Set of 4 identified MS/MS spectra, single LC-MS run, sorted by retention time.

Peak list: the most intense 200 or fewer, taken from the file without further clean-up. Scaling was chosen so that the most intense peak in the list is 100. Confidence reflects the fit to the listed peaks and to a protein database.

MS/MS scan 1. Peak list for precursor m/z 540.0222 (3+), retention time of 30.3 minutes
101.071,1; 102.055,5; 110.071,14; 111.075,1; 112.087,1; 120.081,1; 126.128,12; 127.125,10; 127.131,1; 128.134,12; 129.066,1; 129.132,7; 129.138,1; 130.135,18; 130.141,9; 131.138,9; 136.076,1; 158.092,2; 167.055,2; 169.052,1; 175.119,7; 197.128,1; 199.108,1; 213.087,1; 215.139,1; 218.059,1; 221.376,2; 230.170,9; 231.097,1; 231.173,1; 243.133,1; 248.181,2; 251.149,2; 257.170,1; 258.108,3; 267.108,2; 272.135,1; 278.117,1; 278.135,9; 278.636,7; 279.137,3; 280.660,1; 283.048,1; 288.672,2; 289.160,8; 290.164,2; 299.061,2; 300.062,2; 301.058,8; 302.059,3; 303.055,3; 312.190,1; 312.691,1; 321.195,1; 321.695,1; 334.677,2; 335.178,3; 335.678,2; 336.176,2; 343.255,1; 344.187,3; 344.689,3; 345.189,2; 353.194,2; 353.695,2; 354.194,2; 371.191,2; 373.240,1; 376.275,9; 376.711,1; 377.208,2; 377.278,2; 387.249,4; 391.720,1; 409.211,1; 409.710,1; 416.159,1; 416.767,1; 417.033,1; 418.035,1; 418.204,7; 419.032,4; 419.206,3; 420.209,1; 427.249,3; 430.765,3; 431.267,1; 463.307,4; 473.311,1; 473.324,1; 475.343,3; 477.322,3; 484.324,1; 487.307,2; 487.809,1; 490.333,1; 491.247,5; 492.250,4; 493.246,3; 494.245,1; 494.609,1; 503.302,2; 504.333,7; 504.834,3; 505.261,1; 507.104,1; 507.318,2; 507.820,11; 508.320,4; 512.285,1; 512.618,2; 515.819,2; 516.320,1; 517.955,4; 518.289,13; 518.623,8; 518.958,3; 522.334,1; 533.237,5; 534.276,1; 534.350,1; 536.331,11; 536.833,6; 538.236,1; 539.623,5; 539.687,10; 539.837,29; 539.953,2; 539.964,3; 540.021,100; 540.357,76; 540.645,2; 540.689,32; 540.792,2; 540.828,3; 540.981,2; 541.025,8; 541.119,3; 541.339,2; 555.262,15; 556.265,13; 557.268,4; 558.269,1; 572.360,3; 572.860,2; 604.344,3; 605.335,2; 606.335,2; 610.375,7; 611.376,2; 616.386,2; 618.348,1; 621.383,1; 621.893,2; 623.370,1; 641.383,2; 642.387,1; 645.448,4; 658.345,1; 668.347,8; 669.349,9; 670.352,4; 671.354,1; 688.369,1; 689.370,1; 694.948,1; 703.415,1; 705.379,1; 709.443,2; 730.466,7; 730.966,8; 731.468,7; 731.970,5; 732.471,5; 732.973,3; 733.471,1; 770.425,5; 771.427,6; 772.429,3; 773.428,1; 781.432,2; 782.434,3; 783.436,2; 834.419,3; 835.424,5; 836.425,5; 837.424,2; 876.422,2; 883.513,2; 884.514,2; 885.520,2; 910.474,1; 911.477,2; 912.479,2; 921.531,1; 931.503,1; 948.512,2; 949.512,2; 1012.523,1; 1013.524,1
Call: (tmt)-K(tmt)GESLGLVK(tmt)
Confidence: 0.90
Peak assignments: 540.021 precursor+++, 540.357 precursor+++ iso1, 540.689 precursor+++ iso2, 130.135 reporter ion, 126.128 reporter ion, 128.134 reporter ion, 127.125 reporter ion, 131.138 reporter ion, 130.141 reporter ion, 230.170 intact tag, 376.275 y1, 129.132 reporter ion, 102.055 imm E, 387.249 b3++, 645.448 y4, 572.360 b7++, 430.765 b4++, 475.343 y2, 515.819 b6++, 487.307 b5++, 621.893 b8++, 572.860 b7++ iso1, 507.318 y8-H2O++, 377.278 y1 iso1, 431.267 b4++ iso1, 127.131 reporter ion, 534.350 precursor-NH3+++, 129.138 reporter ion, 487.809 b5++ iso1, 516.320 b6++ iso1, 231.173 intact tag iso1

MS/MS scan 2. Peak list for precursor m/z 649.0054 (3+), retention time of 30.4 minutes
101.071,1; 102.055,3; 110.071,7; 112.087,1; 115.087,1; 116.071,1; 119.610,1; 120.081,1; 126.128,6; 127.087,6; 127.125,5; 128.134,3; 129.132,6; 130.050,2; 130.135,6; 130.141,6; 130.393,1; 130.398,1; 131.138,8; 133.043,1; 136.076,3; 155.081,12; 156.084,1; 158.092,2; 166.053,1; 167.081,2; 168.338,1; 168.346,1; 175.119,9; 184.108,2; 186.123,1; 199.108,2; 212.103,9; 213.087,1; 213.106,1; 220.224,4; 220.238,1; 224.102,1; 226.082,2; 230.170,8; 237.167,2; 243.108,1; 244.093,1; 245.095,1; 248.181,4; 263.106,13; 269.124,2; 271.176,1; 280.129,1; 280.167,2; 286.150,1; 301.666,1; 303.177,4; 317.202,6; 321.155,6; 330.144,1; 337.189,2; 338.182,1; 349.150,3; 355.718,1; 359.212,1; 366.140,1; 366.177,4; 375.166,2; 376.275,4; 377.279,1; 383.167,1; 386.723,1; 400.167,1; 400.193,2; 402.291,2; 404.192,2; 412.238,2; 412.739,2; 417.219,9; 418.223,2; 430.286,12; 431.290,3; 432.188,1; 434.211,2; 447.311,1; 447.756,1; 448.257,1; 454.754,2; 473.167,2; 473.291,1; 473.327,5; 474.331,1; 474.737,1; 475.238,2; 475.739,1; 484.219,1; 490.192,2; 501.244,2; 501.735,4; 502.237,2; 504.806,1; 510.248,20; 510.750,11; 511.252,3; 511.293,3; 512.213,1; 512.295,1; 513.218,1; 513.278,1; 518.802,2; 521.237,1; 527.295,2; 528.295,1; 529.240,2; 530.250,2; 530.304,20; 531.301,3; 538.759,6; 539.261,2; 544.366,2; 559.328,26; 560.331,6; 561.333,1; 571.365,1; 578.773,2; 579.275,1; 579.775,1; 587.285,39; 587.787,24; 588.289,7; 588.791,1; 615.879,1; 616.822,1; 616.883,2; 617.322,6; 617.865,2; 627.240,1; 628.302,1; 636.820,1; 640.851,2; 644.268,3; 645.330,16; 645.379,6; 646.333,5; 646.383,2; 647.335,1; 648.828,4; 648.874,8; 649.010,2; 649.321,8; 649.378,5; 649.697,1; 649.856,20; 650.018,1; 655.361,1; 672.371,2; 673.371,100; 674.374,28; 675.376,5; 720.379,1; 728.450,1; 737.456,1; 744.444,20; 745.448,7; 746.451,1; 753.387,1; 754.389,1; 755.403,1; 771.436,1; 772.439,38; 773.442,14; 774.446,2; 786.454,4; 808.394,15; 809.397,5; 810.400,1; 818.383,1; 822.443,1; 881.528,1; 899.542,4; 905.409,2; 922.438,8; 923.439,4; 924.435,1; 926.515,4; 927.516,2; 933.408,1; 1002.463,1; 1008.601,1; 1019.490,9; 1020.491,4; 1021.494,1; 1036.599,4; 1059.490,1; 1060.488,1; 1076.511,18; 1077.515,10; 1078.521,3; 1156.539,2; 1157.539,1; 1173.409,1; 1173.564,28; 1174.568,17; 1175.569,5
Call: (tmt)-SLENVPGPNYDINQR
Confidence: 0.99
Peak assignments: 673.371 b4, 587.285 y10++, 772.439 b5, 674.374 b4 iso1, 1173.564 y10, 559.328 b3, 587.787 y10++ iso1, 744.444 a5, 530.304 y4, 510.248 y8++, 1076.511 y9, 1174.568 y10 iso1, 645.330 y5, 808.394 y6, 773.442 b5 iso1, 430.286 b2, 155.081 PG internal, 510.750 y8++ iso1, 1077.515 y9 iso1, 1019.490 y8, 212.103 PN internal, 417.219 y3, 175.119 y1, 922.438 y7, 230.170 intact tag, 131.138 reporter ion, 745.448 a5 iso1, 588.289 y10++ iso2, 130.141 reporter ion, 126.128 reporter ion, 127.087 PG-CO internal, 560.331 b3 iso1, 645.379 a4, 129.132 reporter ion, 130.135 reporter ion, 317.202 b1, 538.759 y9++, 127.125 reporter ion, 1175.569 y10 iso2, 675.376 b4 iso2, 809.397 y6 iso1, 646.333 y5 iso1, 1020.491 y8 iso1, 926.515 b7, 366.177 PGPN internal, 923.439 y7 iso1, 501.735 y8-NH3++, 303.177 y2, 102.055 imm E, 128.134 reporter ion, 644.268 PGPNYD internal, 1078.521 y9 iso2, 136.076 imm Y, 431.290 b2 iso1, 511.252 y8++ iso2, 184.108 PN-CO internal, 529.240 PGPNY internal, 774.446 b5 iso2, 226.082 EN-H2O internal, 490.192 PNYD internal, 905.409 y7-NH3, 578.773 y10-NH3++, 539.261 y9++ iso1, 530.250 y9-NH3++, 400.193 y3-NH3, 269.124 GPN internal, 927.516 b7 iso1, 158.092 y1-NH3, 418.223 y3 iso1, 502.237 y8-NH3++ iso1, 1156.539 y10-NH3, 375.166 PNY internal, 402.291 a2, 501.244 y8-H2O++, 646.383 a4 iso1, 588.791 y10++ iso3, 1059.490 y9-NH3, 561.333 b3 iso2, 746.451 a5 iso2, 1021.494 y8 iso2, 286.150 y2-NH3, 1002.463 y8-NH3, 512.295 y4-H2O, 1157.539 y10-NH3 iso1, 810.400 y6 iso2, 101.071 imm Q, 636.820 y11++, 579.275 y10-NH3++ iso1, 1060.488 y9-NH3 iso1, 243.108 NQ internal, 156.084 PG internal iso1, 213.106 PN internal iso1, 112.087 imm R-NH3, 513.278 y4-NH3, 432.188 GPNY internal, 655.361 b4-H2O, 244.093 EN internal, 628.302 y5-NH3, 924.435 y7 iso2, 579.775 y10-NH3++ iso2, 647.335 y5 iso2

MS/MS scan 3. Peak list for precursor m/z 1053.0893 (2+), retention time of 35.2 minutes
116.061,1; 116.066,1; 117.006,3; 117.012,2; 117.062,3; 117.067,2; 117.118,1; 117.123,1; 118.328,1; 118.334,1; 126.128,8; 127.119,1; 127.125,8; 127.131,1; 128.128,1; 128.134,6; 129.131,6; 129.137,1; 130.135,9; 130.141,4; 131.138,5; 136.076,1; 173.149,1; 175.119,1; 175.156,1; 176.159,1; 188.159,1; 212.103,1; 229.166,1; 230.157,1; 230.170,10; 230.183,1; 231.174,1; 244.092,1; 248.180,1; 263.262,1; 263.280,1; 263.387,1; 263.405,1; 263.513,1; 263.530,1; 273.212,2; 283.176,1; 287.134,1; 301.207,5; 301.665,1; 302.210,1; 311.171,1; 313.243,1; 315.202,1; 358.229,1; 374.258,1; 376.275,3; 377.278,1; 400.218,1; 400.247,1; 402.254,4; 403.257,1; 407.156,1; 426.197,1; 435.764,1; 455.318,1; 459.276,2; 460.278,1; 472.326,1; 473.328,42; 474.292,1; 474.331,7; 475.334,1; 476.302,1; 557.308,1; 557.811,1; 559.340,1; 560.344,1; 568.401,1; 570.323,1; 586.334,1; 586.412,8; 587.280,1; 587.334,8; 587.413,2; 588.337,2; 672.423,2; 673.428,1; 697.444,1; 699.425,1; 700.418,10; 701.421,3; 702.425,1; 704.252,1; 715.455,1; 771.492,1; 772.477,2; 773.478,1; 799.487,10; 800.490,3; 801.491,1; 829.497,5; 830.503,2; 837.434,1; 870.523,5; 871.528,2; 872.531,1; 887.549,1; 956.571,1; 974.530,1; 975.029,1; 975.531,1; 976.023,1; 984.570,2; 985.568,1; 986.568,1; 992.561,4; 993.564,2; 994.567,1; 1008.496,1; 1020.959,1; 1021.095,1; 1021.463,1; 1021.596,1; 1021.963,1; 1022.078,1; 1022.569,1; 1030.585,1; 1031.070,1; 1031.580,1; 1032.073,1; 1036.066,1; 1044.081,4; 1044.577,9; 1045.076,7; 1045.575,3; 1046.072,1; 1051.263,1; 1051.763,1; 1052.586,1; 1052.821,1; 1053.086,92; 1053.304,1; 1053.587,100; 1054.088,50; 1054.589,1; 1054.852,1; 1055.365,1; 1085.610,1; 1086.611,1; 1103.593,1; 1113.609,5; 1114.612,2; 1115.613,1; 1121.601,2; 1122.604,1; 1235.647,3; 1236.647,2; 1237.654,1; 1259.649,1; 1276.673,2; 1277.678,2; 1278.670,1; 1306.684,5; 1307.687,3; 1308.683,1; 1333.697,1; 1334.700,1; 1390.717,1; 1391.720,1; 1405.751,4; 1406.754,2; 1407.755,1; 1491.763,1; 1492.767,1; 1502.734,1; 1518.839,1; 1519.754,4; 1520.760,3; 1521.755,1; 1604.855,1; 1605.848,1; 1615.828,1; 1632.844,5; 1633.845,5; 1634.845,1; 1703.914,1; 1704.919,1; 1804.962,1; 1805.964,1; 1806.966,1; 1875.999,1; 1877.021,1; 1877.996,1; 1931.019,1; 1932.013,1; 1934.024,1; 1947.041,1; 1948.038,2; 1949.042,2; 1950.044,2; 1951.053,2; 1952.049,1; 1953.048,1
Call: (tmt)-ATGQIVANEYGGELPK(tmt)
Confidence: 0.99
Peak assignments: 1053.587 precursor++ iso1, 1053.086 precursor++, 1054.088 precursor++ iso2, 473.328 y2, 799.487 b6, 700.418 b5, 230.170 intact tag, 130.135 reporter ion, 1044.577 precursor-NH3++, 587.334 b4, 126.128 reporter ion, 127.125 reporter ion, 586.412 y3, 474.331 y2 iso1, 1045.076 precursor-NH3++ iso1, 129.131 reporter ion, 128.134 reporter ion, 131.138 reporter ion, 1632.844 b14, 870.523 b7, 829.497 y6, 301.207 b1, 1633.845 b14 iso1, 1113.609 b9, 1306.684 y10, 1519.754 b13, 130.141 reporter ion, 992.561 y7, 402.254 b2, 1044.081 precursor-H2O++, 1405.751 y11, 800.490 b6 iso1, 1045.575 precursor-NH3++ iso2, 376.275 y1, 701.421 b5 iso1, 1307.687 y10 iso1, 1520.760 b13 iso1, 1235.647 y9, 984.570 b8, 1406.754 y11 iso1, 672.423 a5, 1114.612 b9 iso1, 772.477 y5, 1276.673 b10, 459.276 b3, 1121.601 y8, 1236.647 y9 iso1, 587.413 y3 iso1, 830.503 y6 iso1, 871.528 b7 iso1, 588.337 b4 iso1, 273.212 a1, 993.564 y7 iso1, 1277.678 b10 iso1, 559.340 a4, 1634.845 b14 iso2, 715.455 y4, 1518.839 y12, 985.568 b8 iso1, 1521.755 b13 iso2, 1805.964 y15 iso1, 1122.604 y8 iso1, 771.492 a6, 1333.697 b11, 1804.962 y15, 773.478 y5 iso1, 1704.919 y14 iso1, 1308.683 y10 iso2, 1407.755 y11 iso2, 1703.914 y14, 231.174 intact tag iso1, 1604.855 a14, 1334.700 b11 iso1, 1390.717 b12, 129.137 reporter ion, 403.257 b2 iso1, 374.258 a2, 475.334 y2 iso2, 127.131 reporter ion, 1615.828 b14-NH3, 377.278 y1 iso1, 244.092 NE internal, 128.128 reporter ion, 302.210 b1 iso1, 673.428 a5 iso1, 1085.610 a9, 1502.734 b13-NH3, 1605.848 a14 iso1, 1115.613 b9 iso2, 568.401 y3-H2O, 407.156 NEY internal, 1237.654 y9 iso2, 287.134 TGQ internal, 1391.720 b12 iso1, 1491.763 a13, 460.278 b3 iso1, 1046.072 precursor-NH3++ iso3, 1103.593 y8-H2O, 1054.589 precursor++ iso3, 702.425 b5 iso2, 400.218 TGQI internal, 1492.767 a13 iso1, 994.567 y7 iso2, 560.344 a4 iso1, 1806.966 y15 iso2, 956.571 a8, 136.076 imm Y, 697.444 y4-H2O, 1086.611 a9 iso1, 872.531 b7 iso2, 801.491 b6 iso2, 127.119 reporter ion, 455.318 y2-H2O, 1259.649 b10-NH3, 1278.670 b10 iso2, 986.568 b8 iso2

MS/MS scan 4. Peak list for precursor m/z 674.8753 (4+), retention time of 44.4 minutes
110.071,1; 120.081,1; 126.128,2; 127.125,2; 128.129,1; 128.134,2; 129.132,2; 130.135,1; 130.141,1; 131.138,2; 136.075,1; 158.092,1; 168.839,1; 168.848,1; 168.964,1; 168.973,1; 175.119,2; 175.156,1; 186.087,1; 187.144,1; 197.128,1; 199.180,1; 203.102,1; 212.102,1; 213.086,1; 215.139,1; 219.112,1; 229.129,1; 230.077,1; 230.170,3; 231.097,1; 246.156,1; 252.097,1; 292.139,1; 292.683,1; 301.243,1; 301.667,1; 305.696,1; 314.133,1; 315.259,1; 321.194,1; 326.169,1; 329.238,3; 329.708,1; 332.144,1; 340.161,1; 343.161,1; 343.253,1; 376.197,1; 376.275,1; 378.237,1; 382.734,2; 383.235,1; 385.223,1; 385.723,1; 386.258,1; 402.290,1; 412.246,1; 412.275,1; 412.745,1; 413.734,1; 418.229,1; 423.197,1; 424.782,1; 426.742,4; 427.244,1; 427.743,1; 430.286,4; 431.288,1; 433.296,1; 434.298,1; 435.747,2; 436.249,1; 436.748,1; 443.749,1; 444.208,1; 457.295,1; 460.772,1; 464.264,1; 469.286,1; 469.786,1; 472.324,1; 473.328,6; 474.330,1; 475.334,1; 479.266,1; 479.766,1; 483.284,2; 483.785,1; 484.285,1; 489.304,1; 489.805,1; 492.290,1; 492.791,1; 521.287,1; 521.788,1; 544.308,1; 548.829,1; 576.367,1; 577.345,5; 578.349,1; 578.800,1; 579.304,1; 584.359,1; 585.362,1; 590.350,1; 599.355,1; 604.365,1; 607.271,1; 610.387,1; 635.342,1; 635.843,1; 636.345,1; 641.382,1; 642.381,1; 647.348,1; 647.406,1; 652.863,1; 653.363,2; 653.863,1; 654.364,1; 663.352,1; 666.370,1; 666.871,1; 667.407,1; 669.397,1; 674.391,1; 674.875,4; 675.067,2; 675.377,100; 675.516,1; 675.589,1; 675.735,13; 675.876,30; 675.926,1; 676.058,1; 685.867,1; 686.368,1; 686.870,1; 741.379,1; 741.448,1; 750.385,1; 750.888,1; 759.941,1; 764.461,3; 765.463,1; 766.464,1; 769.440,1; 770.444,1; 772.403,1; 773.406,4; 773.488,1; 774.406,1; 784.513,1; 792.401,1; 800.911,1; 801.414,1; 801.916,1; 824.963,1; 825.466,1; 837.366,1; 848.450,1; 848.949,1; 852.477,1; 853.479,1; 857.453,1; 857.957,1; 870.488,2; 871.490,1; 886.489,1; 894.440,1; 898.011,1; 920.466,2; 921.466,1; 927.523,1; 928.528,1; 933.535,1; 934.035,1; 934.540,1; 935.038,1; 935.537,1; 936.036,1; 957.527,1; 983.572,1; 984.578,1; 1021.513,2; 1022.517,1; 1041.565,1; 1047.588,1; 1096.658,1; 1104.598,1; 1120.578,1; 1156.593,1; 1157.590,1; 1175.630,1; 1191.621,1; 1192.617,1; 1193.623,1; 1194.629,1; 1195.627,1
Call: (tmt)-LSPGGQTLLTETIDNYPGHPK(tmt)
Confidence: 0.99
Peak assignments: 473.328 y2, 674.875 precursor++++, 430.286 b2, 764.461 y5, 230.170 intact tag, 129.132 reporter ion, 126.128 reporter ion, 128.134 reporter ion, 127.125 reporter ion, 382.734 y5++, 870.488 b7, 131.138 reporter ion, 130.141 reporter ion, 130.135 reporter ion, 852.477 b7-H2O, 765.463 y5 iso1, 769.440 b6, 474.330 y2 iso1, 685.867 y10++, 376.275 y1, 983.572 b8, 578.800 y8++, 584.359 b4, 641.382 b5, 871.490 b7 iso1, 800.911 y12++, 343.253 b1, 801.414 y12++ iso1, 635.342 y9++, 750.385 y11++, 110.071 imm H, 521.287 y7++, 383.235 y5++ iso1, 464.264 y6++, 853.479 b7-H2O iso1, 686.368 y10++ iso1, 579.304 y8++ iso1, 984.578 b8 iso1, 857.957 y13++ iso1, 801.916 y12++ iso2, 770.444 b6 iso1, 792.401 y12-NH3++, 1096.658 b9, 292.139 PGH internal, 431.288 b2 iso1, 667.407 y4, 857.453 y13++, 212.102 PGG internal, 635.843 y9++ iso1, 686.870 y10++ iso2, 136.075 imm Y, 750.888 y11++ iso1, 848.450 y13-H2O++, 332.144 TET internal, 585.362 b4 iso1, 1156.593 y8, 521.788 y7++ iso1, 610.387 y3, 314.133 TET-H2O internal, 402.290 a2, 927.523 y6, 741.379 y11-H2O++, 766.464 y5 iso2, 1157.590 y8 iso1, 340.161 PGGQ internal, 412.275 b2-H2O, 444.208 TIDN internal, 741.448 a6, 1041.565 y7, 636.345 y9++ iso2, 848.949 y13-H2O++ iso1, 305.696 y3++, 642.381 b5 iso1, 315.259 a1, 343.161 IDN internal, 475.334 y2 iso2, 128.129 reporter ion, 928.528 y6 iso1
Probably co-isolated: (tmt)-VTPMDIAFAR [z=2] - 175.119 y1, 246.156 y2, 577.345 y5, 773.406 b5, 886.489 b6, 920.466 y8, 957.527 b7, 1021.513 y9, 1104.598 b8, 1175.630 b9

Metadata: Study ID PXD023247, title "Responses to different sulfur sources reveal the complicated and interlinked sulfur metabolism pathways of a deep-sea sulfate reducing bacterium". Species of origin: Oceanidesulfovibrio marinus. Recorded for this sample: run type: fraction series; strain: CS1; material: cells. Digested with trypsin. Fragmentation by HCD; spectra measured on Q Exactive Plus.